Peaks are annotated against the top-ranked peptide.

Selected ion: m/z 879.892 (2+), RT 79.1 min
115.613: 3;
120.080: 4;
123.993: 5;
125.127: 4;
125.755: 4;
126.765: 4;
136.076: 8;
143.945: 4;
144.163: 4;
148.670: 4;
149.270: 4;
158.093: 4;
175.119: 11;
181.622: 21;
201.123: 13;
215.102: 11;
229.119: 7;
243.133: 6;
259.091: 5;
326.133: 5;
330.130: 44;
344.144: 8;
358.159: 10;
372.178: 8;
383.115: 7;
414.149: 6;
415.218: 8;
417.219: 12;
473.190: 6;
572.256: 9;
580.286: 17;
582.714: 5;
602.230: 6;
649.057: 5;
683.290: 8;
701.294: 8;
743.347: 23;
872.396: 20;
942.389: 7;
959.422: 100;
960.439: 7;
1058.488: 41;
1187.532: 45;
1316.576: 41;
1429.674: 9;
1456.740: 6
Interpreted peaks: y1 +R = 175.119, y3 +QN = 417.219, y4 +Y = 580.286, y5 +Y = 743.347, y6 +E = 872.396, y7 +S = 959.422, y8 +V = 1058.488, y9 +E = 1187.532, y10 +E = 1316.576, b2 +VD = 215.102, b3 +D = 330.130, b5 +LE = 572.256, b6 +E = 701.294, y1-NH3 = 158.093, y7-NH3 = 942.389, b6-H2O = 683.290, internal DL-CO = 201.123, internal DL = 229.119, internal LE = 243.133, internal EE = 259.091, internal DDL = 344.144, internal DLE = 358.159, internal LEE = 372.178, internal DDLE = 473.190, immonium Y = 136.076
Interpretation: VDDLEEVSEYYQNR (99%)
PTMs: none; Formula: C75H111N19O30; Calculated mass: 1757.7744 Da; Explained intensity: 79%; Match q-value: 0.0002; Precursor neutral mass: 1757.769 Da; Cleavage: one end was not made by the enzyme; Residues the ladder does not order: V1-D2, Q12-N13

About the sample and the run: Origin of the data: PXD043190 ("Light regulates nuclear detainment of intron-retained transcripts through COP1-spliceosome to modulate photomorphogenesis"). The origin of the sample is Arabidopsis thaliana. Conditions of this sample: genotype: DCS2 overexpression (YFP tag); treatment: immunoprecipitation bait DCS2 (YFP tag). Proteolysis: trypsin. Instrument used: Orbitrap Fusion. Fragmentation used: HCD.